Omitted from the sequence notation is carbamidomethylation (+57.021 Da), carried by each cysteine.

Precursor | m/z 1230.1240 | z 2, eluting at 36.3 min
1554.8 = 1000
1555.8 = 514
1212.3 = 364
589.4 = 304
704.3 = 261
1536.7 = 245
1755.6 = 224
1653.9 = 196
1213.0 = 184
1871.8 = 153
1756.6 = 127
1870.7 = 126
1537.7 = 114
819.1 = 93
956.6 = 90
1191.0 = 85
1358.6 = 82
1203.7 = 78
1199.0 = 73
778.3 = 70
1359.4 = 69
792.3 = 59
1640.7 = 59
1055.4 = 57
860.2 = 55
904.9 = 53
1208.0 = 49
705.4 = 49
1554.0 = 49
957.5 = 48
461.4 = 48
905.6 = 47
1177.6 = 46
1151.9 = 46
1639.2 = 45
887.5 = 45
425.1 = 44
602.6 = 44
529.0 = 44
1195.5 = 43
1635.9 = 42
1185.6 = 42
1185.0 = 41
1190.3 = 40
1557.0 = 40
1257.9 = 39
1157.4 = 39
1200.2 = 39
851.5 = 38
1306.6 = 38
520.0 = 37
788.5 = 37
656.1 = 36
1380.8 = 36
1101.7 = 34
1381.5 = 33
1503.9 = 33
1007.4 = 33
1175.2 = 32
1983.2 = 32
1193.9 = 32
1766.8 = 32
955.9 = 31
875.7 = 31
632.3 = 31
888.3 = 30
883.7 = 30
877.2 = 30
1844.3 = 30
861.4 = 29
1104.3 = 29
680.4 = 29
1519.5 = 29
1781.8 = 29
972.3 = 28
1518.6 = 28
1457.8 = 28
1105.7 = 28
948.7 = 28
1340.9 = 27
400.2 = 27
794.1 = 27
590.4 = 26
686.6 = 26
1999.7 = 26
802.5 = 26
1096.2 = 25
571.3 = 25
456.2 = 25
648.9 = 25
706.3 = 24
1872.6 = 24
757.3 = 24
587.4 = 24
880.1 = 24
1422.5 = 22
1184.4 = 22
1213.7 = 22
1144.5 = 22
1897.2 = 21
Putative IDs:
* GCFQAEIVPVTTTVHDDKGTKR (high)
Modified residues: only the fixed ones | Formula: C105H171N31O35S | Monoisotopic mass: 2458.2275 Da | Matched intensity: 57% | Bond coverage: 10 of 21 | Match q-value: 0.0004 | Protein's organism: Homo sapiens | Measured neutral mass: 2458.233 Da
Fragment assignments: 1554.8 y14, 1555.8 y14 13C, 589.4 y5, 704.3 y6, 1536.7 y14-H2O, 1755.6 b16, 1653.9 y15, 1871.8 b17 13C, 1756.6 b16 13C, 1870.7 b17, 1537.7 y14-H2O 13C, 819.1 y7, 956.6 y8, 1358.6 y12, 778.3 a7, 1359.4 y12 13C, 1640.7 b15, 1055.4 y9, 705.4 y6 13C, 957.5 y8 13C, 461.4 y4, 1635.9 y15-H2O, 1185.6 b11-NH3, 1503.9 b14, 1766.8 y16, 590.4 y5 13C, 571.3 y5-H2O

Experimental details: Species sampled: Homo sapiens. Conditions of this sample: material: cultured cells; health: colorectal cancer; mixed cell lines: SW480 (non-metastatic) and SW620 (metastatic). Protease for the digest: trypsin. Note that the instrument was LTQ Orbitrap Velos. Expect fragment mass errors of up to 0.5 m/z.